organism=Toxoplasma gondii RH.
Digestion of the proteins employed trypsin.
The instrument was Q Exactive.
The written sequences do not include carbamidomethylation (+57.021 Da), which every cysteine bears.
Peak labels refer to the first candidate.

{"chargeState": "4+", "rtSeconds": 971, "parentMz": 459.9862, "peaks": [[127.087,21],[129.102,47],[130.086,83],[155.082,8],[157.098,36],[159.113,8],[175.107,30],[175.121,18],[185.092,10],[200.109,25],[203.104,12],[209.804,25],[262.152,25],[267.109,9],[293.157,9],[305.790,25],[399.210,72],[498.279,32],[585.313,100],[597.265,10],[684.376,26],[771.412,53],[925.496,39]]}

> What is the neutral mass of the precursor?
1835.916 Da = 4 × (m/z − 1.00728).

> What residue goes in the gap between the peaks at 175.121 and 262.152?
The spacing of 87.031 matches serine (S), whose residue mass is 87.032.

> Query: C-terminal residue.
That is arginine (R).

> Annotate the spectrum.
175.121 = y(1), 262.152 = y(2), 399.210 = y(3), 200.109 = y(3)^2, 498.279 = y(4), 585.313 = y(5), 293.157 = y(5)^2, 684.376 = y(6), 771.412 = y(7), 925.496 = y(9), 203.104 = b(2), 185.092 = b(2)-H2O, 175.107 = a(2), 127.087 = GP-CO internal, 155.082 = GP internal, 267.109 = EH internal

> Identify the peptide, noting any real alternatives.
#1 TTDSKEHIGPSVSVHSR	0.99

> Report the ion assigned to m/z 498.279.
m/z 498.279, ion y(4), the last 4 residues (VHSR), charge 1+.

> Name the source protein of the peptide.
Myosin F (BN1205_029490, B9QML2), residues 1655 to 1671.

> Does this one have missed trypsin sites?
1, after K5.